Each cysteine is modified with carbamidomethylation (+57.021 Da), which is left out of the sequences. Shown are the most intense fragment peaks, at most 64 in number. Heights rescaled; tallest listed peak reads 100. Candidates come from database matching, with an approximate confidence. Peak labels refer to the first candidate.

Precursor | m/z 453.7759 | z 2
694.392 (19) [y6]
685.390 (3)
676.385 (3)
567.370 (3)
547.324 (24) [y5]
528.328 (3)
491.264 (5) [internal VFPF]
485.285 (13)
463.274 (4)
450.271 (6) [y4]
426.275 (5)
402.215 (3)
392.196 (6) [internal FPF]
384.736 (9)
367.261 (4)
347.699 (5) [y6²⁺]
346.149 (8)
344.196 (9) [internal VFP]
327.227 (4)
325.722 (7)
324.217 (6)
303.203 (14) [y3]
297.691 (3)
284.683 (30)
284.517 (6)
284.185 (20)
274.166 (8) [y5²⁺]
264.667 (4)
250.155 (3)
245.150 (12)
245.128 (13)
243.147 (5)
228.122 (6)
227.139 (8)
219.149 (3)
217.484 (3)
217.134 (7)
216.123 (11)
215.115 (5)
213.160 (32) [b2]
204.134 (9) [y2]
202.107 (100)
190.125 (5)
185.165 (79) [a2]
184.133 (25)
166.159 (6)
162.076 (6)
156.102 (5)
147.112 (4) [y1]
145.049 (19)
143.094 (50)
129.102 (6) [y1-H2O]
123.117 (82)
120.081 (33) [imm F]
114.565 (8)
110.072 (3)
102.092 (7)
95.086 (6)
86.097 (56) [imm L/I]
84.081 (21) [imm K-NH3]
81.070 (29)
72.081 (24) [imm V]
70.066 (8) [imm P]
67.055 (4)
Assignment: LVFPFVGK
Confidence: 0.99
Next best: none close
Bond coverage: 6 of 7 | From protein: Uncharacterized protein (Esi_0024_0059, D8LJ47) | Species: Ectocarpus siliculosus | Observed mass: 905.537 Da | Residues whose order the peaks leave open: L1-V2

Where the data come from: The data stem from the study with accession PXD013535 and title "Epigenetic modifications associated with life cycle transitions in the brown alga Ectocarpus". Organism(s): Ectocarpus siliculosus. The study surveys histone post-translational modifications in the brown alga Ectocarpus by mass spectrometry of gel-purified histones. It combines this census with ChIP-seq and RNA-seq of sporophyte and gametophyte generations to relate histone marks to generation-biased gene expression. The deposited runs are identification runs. Conditions of this sample: strain: Ec32; material: histones from isolated nuclei; extract: acid-extracted histones, SDS-PAGE gel band, protease digest. The peptides result from digestion with trypsin. Acquired on Q Exactive HF-X with HCD.